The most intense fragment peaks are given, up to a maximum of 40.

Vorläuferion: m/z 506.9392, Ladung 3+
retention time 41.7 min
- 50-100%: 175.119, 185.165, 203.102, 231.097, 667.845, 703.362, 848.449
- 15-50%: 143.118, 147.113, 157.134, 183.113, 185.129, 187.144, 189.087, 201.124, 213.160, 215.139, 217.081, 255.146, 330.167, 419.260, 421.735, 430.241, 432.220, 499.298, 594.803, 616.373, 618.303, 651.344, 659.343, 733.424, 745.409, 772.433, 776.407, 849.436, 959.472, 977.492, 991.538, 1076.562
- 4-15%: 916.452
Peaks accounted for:
157.134  a2
175.119  y1
185.129  b2
432.220  y4
667.845  y12(2+)
703.362  y13(2+)
916.452  y9
Candidate: LAVYRAGVQEGAER
Probability correct: 90%
Other candidates: -
Modifications: none
Backbone bonds with an ion: 5 of 13
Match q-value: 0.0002
Protein: Apolipoprotein E (APOE, F6VBP9)
Protein positions: 174-187
Protein's organism: Equus caballus
Stretches of unproven order: V3-R5, A6-E10, G11-E13

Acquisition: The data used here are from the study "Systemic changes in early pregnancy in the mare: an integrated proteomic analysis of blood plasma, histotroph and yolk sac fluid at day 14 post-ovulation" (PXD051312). The sample was taken from Equus caballus. Enzyme used for proteolysis: trypsin. Fragmented using HCD.